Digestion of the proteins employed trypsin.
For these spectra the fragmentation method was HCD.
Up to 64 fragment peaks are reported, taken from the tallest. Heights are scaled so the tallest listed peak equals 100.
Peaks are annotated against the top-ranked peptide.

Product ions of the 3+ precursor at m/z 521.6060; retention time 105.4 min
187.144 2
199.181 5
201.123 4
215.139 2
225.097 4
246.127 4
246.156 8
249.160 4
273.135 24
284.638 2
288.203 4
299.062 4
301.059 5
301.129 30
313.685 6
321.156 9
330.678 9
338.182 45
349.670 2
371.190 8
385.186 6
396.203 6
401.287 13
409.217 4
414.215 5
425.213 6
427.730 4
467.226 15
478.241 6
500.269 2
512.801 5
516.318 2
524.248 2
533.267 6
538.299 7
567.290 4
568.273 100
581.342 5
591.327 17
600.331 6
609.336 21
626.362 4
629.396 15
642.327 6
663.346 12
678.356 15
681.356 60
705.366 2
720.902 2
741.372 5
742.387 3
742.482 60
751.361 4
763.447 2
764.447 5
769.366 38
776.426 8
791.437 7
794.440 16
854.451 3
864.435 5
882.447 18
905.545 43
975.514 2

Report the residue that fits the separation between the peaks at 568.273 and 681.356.
The residue mass of leucine or isoleucine (L/I) is 113.084, which matches the gap of 113.083.

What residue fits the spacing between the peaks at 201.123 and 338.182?
The peaks are 137.059 apart, matching histidine (H) with residue mass 137.059.

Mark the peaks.
187.144,int. LT-CO
201.123,b2+
215.139,int. LT
225.097,int. HS
284.638,y4++
321.156,y2-NH3+
338.182,b3+
385.186,b7++
409.217,int. HSLA
425.213,b4+
467.226,y3+
538.299,b5+
568.273,y4+
581.342,a6+
591.327,b6-H2O+
609.336,b6+
663.346,y5-H2O+
681.356,y5+
741.372,a7+
751.361,b7-H2O+
769.366,b7+
776.426,y6-H2O+
794.440,y6+
854.451,a8+
864.435,b8-H2O+
882.447,b8+

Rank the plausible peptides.
* TVHSLAC[Carbamidomethyl]LLTQ[Deamidated]YR (99%)